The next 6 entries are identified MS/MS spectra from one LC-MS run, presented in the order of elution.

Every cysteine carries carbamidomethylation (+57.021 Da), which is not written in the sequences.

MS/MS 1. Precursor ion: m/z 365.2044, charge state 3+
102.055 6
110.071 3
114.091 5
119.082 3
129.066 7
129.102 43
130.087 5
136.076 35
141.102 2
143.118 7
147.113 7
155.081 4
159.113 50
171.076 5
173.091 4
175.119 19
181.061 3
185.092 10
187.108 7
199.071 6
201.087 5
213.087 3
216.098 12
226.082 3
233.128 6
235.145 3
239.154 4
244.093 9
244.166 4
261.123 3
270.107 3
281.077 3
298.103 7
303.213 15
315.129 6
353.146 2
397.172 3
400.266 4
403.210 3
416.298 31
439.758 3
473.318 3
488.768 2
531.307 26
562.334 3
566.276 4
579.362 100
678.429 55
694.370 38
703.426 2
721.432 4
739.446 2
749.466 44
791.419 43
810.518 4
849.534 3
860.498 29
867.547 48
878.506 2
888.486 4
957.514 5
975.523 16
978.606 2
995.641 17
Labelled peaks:
m/z 175.119: y1
m/z 303.213: y2
m/z 416.298: y3
m/z 579.362: y4
m/z 678.429: y5
m/z 749.466: y6
m/z 878.506: y7
m/z 439.758: y7^2
m/z 216.098: b2
m/z 562.334: y4-NH3
m/z 860.498: y7-H2O
m/z 975.523: y8-NH3
m/z 199.071: b2-NH3
m/z 173.091: int. EA-CO
m/z 201.087: int. EA
m/z 226.082: int. NE-H2O
m/z 244.093: int. NE
m/z 315.129: int. NEA
m/z 102.055: imm(E)
m/z 136.076: imm(Y)
Match: TNEAVYLKR [0.99]

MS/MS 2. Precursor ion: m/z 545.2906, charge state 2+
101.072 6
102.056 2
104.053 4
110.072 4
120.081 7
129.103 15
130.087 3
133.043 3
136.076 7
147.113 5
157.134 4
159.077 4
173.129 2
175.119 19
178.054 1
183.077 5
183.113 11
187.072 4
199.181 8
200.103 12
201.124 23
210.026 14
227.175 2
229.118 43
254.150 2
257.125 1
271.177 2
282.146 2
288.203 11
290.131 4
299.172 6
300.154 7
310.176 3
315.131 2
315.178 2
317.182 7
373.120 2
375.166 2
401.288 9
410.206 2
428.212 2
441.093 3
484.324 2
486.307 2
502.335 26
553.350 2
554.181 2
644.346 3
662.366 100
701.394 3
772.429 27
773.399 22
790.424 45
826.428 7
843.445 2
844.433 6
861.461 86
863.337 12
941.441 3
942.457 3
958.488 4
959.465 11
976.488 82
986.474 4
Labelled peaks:
m/z 175.119: y1
m/z 288.203: y2
m/z 401.288: y3
m/z 502.335: y4
m/z 662.366: y5
m/z 790.424: y6
m/z 861.461: y7
m/z 976.488: y8
m/z 229.118: b2
m/z 300.154: b3
m/z 428.212: b4
m/z 271.177: y2-NH3
m/z 484.324: y4-H2O
m/z 773.399: y6-NH3
m/z 843.445: y7-H2O
m/z 844.433: y7-NH3
m/z 959.465: y8-NH3
m/z 282.146: b3-H2O
m/z 410.206: b4-H2O
m/z 201.124: a2
m/z 159.077: int. DA-CO
m/z 187.072: int. DA
m/z 199.181: int. LL-CO
m/z 200.103: int. AQ
m/z 227.175: int. LL
m/z 315.131: int. DAQ
m/z 101.072: imm(Q)
m/z 133.043: imm(C(cam))
Match: LDAQCTLLR [0.99]

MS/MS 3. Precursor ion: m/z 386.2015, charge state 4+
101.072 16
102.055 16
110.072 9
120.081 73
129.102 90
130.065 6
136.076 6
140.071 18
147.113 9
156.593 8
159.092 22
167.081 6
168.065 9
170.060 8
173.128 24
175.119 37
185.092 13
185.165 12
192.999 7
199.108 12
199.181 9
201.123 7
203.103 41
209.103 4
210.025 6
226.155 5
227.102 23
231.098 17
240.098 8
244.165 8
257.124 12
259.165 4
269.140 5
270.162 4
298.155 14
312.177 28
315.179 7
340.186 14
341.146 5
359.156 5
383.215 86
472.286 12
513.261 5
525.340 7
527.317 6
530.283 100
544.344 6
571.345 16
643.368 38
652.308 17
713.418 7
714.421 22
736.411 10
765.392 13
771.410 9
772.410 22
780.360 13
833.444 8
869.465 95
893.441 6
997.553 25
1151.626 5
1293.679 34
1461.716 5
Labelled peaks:
m/z 175.119: y1
m/z 312.177: y2
m/z 156.593: y2^2
m/z 383.215: y3
m/z 530.283: y4
m/z 643.368: y5
m/z 772.410: y6
m/z 869.465: y7
m/z 997.553: y8
m/z 231.098: b2
m/z 359.156: b3
m/z 513.261: y4-NH3
m/z 1293.679: y10-H2O
m/z 341.146: b3-H2O
m/z 203.103: a2
m/z 199.108: int. PE-CO
m/z 209.103: int. AH
m/z 226.155: int. KP
m/z 227.102: int. PE
m/z 315.179: int. WK
m/z 340.186: int. PEL
m/z 101.072: imm(Q)
m/z 102.055: imm(E)
m/z 110.072: imm(H)
m/z 120.081: imm(F)
m/z 159.092: imm(W)
Match: TEQWKPELFAHR [0.99]

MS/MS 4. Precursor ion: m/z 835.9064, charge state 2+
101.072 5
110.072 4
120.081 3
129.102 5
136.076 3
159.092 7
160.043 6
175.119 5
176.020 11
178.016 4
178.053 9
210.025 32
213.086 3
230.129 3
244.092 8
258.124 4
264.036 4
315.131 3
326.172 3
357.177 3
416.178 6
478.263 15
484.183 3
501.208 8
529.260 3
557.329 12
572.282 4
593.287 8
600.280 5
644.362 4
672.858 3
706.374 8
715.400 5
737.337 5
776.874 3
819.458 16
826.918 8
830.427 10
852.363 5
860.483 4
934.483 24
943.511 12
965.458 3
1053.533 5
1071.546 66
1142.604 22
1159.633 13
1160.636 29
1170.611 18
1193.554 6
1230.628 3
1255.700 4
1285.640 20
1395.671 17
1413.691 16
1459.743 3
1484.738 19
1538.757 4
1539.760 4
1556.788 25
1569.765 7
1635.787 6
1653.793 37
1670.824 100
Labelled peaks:
m/z 478.263: y4
m/z 593.287: y5
m/z 706.374: y6
m/z 819.458: y7
m/z 934.483: y8
m/z 1071.546: y9
m/z 1170.611: y10
m/z 1285.640: y11
m/z 1413.691: y12
m/z 1484.738: y13
m/z 258.124: b2
m/z 501.208: b4
m/z 600.280: b5
m/z 737.337: b6
m/z 852.363: b7
m/z 965.458: b8
m/z 1193.554: b10
m/z 1053.533: y9-H2O
m/z 484.183: b4-NH3
m/z 230.129: a2
m/z 572.282: a5
m/z 1670.824: precursor
m/z 244.092: int. QD
m/z 315.131: int. AQD
m/z 101.072: imm(Q)
m/z 110.072: imm(H)
m/z 159.092: imm(W)
Match: WAQDVHDLLDTTRT [0.90]

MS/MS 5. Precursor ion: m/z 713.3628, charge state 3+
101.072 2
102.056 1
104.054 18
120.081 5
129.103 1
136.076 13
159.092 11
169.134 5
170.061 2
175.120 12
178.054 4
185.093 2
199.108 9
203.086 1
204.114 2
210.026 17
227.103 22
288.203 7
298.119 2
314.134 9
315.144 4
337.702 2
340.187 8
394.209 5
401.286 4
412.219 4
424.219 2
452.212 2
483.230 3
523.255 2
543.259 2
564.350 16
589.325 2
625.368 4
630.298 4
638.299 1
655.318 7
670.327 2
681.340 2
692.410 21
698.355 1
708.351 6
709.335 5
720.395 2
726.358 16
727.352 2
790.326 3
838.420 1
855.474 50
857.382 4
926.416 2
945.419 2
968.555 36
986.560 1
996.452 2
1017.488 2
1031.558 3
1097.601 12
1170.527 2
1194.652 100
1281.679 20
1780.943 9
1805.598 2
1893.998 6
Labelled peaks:
m/z 175.120: y1
m/z 288.203: y2
m/z 401.286: y3
m/z 564.350: y4
m/z 692.410: y5
m/z 855.474: y6
m/z 968.555: y7
m/z 1097.601: y8
m/z 1194.652: y9
m/z 1281.679: y10
m/z 315.144: b2
m/z 655.318: b6
m/z 726.358: b7
m/z 1170.527: b11
m/z 698.355: y11-NH3^2
m/z 298.119: b2-NH3
m/z 638.299: b6-NH3
m/z 708.351: b7-H2O
m/z 709.335: b7-NH3
m/z 926.416: b9-H2O
m/z 185.093: int. SP
m/z 199.108: int. PE-CO
m/z 203.086: int. AM
m/z 227.103: int. PE
m/z 314.134: int. SPE
m/z 340.187: int. PEL
m/z 101.072: imm(Q)
m/z 102.056: imm(E)
m/z 104.054: imm(M)
m/z 136.076: imm(Y)
m/z 159.092: imm(W)
Match: WQSGPVAMSPELYQYLLR [0.99]

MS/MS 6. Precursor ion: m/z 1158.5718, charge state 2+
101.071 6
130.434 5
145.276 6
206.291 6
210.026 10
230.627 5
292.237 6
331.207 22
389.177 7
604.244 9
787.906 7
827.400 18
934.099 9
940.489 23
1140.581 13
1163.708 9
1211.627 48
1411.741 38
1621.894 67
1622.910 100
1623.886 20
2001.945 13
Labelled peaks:
m/z 331.207: y3
m/z 827.400: y7
m/z 940.489: y8
m/z 1140.581: y10
m/z 1211.627: y11
m/z 1411.741: y13
m/z 1621.894: y15
m/z 101.071: imm(Q)
m/z 1622.910: y15 13C
Match: DAQGCYPISIASIIFYADVGR [0.90]

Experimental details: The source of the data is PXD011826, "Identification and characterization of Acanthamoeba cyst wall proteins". Origin (species): Acanthamoeba castellanii str. Neff. Proteomic identification of cyst wall proteins of Acanthamoeba castellanii from purified mature cyst walls. Biological replicates were digested in solution or in gel with trypsin or chymotrypsin and analysed by LC-MS/MS to identify lectin families. Recorded for this sample: strain: Neff; material: purified mature cyst walls. Digestion: trypsin.